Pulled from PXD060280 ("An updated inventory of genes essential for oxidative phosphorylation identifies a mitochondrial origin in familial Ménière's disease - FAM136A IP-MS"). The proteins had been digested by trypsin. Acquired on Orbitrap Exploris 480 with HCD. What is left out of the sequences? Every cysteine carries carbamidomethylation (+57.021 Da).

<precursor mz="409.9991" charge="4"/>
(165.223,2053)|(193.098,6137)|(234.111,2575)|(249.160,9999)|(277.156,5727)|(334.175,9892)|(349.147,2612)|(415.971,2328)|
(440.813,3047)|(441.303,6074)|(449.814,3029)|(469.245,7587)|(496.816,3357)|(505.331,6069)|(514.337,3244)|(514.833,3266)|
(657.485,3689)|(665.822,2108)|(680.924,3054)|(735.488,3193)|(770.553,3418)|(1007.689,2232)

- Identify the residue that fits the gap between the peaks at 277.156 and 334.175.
  Observed difference: 57.019. Matching residue: glycine (G). Residue mass: 57.021.

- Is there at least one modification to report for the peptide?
  No modification to report.

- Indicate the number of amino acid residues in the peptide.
  13 amino acid residues.

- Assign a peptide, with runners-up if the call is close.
  YLGYLEQLLRLKK
Est. probability: 99%

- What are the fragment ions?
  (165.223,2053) [?]|(193.098,6137) [?]|(234.111,2575) [?]|(249.160,9999) [a2]|(277.156,5727) [b2]|(334.175,9892) [b3]|(349.147,2612) [?]|(415.971,2328) [?]|
(440.813,3047) [?]|(441.303,6074) [y7-NH3^2]|(449.814,3029) [y7^2]|(469.245,7587) [?]|(496.816,3357) [?]|(505.331,6069) [y8-H2O^2]|(514.337,3244) [y8^2]|(514.833,3266) [?]|
(657.485,3689) [y5]|(665.822,2108) [?]|(680.924,3054) [y11^2]|(735.488,3193) [?]|(770.553,3418) [y6]|(1007.689,2232) [?]

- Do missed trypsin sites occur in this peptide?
  After R10 and K12; 2 in total.

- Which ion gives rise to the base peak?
  At m/z 249.160: a2, corresponding to the first 2 residues (YL), charge 1+, minus CO.